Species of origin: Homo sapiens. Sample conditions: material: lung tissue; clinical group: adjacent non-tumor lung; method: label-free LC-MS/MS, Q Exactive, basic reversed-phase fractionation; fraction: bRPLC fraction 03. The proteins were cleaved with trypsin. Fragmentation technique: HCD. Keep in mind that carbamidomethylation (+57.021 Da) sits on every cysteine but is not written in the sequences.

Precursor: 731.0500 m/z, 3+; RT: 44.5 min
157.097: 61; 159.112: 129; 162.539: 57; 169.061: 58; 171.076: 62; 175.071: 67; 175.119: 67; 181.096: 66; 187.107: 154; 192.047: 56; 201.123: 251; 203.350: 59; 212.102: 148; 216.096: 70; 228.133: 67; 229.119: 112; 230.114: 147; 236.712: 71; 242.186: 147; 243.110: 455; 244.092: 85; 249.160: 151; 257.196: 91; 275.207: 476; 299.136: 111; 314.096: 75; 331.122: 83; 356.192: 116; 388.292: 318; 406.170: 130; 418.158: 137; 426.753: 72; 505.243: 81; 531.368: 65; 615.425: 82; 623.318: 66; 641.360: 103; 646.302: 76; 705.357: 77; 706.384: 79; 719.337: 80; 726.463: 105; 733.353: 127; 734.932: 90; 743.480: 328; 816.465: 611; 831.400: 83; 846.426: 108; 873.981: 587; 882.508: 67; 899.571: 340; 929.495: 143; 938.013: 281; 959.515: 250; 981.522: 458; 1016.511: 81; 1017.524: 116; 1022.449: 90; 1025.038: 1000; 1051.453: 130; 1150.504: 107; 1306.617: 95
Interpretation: [+43.0058]-VSSQDYGRDLQGVQNLLKK (0.90)
Molecular formula: C93H155N29O32 | Monoisotopic mass: 2190.1393 Da | Mass error: -5.1 ppm | Cleavages seen: 12 of 18 | Protein's organism: Homo sapiens
Explained peaks:
ion	m/z
int(GV)	157.097
int(SS)	175.071
int(DL-CO)	201.123
b2-H2O	212.102
int(SQ)	216.096
int(VQ)	228.133
int(DL)	229.119
b2	230.114
int(LK)	242.186
int(QN)	243.110
int(QD)	244.092
y2-H2O	257.196
y2	275.207
b3-H2O	299.136
int(SQD)	331.122
int(QNL)	356.192
y3	388.292
int(SSQD)	418.158
y5	615.425
y6-NH3	726.463
y13^2	734.932
y6	743.480
y14^2	816.465
y15^2	873.981
y8	899.571
y16-NH3^2	929.495
y16^2	938.013
y17^2	981.522
y18-NH3^2	1016.511
y18^2	1025.038
b9	1051.453